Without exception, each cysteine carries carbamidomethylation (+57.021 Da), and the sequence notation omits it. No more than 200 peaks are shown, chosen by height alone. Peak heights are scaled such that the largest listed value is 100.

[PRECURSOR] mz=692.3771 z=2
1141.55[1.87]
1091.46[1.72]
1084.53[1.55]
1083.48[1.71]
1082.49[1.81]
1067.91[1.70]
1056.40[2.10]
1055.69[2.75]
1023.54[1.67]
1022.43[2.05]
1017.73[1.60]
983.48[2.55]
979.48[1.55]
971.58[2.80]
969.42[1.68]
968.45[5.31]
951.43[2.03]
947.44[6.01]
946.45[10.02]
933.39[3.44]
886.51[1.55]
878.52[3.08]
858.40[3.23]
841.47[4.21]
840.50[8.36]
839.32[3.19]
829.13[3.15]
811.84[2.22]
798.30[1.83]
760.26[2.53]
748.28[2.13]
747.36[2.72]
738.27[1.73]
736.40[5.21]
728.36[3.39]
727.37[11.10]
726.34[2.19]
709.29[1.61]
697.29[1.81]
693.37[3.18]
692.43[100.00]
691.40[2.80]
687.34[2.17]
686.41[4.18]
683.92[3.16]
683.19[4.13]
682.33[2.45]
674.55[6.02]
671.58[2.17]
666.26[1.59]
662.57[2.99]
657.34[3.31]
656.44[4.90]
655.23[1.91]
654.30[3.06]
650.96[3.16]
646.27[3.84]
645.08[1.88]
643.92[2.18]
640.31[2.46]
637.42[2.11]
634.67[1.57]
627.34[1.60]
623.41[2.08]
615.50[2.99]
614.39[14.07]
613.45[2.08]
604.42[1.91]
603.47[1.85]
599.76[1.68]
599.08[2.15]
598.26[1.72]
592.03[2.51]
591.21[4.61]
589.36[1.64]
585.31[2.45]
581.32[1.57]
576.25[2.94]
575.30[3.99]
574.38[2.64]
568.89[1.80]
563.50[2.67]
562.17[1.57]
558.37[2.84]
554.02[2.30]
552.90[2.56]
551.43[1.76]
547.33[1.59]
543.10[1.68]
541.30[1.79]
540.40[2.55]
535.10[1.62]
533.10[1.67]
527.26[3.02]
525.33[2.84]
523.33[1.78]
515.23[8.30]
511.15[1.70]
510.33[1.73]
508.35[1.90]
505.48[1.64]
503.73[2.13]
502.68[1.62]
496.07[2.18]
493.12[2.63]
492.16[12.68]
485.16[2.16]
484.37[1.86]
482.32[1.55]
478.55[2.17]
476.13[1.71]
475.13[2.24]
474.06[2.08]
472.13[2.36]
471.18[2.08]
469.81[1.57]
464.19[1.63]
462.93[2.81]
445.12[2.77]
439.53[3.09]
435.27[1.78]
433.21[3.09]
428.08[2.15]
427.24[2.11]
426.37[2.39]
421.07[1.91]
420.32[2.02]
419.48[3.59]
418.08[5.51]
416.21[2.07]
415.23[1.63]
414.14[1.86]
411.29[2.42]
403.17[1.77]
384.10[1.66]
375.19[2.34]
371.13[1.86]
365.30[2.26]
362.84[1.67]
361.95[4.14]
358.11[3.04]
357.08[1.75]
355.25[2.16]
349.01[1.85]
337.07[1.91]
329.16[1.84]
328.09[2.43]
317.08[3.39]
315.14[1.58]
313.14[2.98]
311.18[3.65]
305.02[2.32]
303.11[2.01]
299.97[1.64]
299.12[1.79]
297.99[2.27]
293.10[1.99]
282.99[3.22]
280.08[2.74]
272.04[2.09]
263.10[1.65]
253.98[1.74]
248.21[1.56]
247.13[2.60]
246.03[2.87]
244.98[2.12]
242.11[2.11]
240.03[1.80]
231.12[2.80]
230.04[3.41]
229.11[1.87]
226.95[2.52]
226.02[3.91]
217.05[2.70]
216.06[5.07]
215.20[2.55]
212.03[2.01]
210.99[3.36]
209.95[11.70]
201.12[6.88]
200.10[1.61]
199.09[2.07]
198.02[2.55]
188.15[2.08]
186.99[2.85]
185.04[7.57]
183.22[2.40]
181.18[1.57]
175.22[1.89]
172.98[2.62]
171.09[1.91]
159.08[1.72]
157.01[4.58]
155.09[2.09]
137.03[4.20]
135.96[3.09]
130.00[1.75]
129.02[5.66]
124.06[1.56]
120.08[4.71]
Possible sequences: {"VSNDQLIVTTQR(+10.01)": "99%"}
PTMs: a heavy SILAC label on R12
Error: +0.2 ppm
Share of listed intensity explained: 11%
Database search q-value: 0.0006
Source protein: Vacuolar membrane protein PEP3 (PEP3, P27801)
Protein positions: 25-36
Organism: Saccharomyces cerevisiae
Neutral mass: 1382.740 Da
Stretches of unproven order: V1-S2, N3-D4
Fragment matches: 185.04 y1 +R(+10.01) | 313.14 y2 +Q | 414.14 y3 +T | 515.23 y4 +T | 614.39 y5 +V | 727.37 y6 +I | 840.50 y7 +L | 968.45 y8 +Q | 186.99 b2 +VS | 416.21 b4 +ND | 159.08 a2 | 615.50 y5 iso1 | 728.36 y6 iso1 | 969.42 y8 iso1

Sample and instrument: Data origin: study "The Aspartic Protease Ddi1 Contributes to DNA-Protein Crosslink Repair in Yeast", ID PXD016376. Biological source: Saccharomyces cerevisiae. Digestion protease: trypsin. Spectra from Orbitrap Fusion, fragmentation method HCD. Fragments were measured at unit resolution, so match them within 0.5 m/z.